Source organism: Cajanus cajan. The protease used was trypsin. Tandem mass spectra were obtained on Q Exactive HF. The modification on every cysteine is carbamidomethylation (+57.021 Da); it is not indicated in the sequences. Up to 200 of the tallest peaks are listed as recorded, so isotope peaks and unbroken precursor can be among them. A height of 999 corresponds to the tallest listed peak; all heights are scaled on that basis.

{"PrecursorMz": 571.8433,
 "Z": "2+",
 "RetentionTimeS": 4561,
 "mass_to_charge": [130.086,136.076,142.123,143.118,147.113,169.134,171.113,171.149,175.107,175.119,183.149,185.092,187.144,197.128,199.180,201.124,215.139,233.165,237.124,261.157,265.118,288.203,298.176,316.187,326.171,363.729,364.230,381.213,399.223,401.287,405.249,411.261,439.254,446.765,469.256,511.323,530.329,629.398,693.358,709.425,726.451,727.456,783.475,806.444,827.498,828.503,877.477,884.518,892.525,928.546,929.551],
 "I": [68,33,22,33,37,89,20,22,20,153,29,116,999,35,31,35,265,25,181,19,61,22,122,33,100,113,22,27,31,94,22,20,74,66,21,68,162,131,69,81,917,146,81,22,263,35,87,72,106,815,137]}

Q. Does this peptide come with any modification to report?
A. The answer is no.

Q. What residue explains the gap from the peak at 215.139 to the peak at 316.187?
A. The spacing comes out at 101.048. That corresponds to threonine (T), residue mass 101.048.

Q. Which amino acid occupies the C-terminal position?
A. Arginine, symbol R.

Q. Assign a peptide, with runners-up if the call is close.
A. TLTTPVELIR - 0.99

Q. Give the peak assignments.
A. 187.14 = a2, 726.45 = y6, 928.55 = y8, 215.14 = b2, 827.50 = y7, 530.33 = y4, 175.12 = y1, 727.46 = y6 isotope, 929.55 = y8 isotope, 629.40 = y5, 298.18 = b3-H2O, 363.73 = y6 2+, 326.17 = int(PVE), 401.29 = y3, 709.43 = y6-NH3, 439.25 = int(PVEL), 197.13 = b2-H2O, 828.50 = y7 isotope, 316.19 = b3, 399.22 = b4-H2O, 364.23 = y6 2+ isotope, 288.20 = y2, 405.25 = y7-H2O 2+

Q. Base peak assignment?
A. Identity of m/z 187.144: a2 - the first 2 residues (TL), charge 1+, minus CO.

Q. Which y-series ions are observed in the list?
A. y1, y2, y3, y4, y5, y6, y7 and y8.

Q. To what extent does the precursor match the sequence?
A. Referenced to the computed m/z of 571.8426, the error is +1.2 ppm.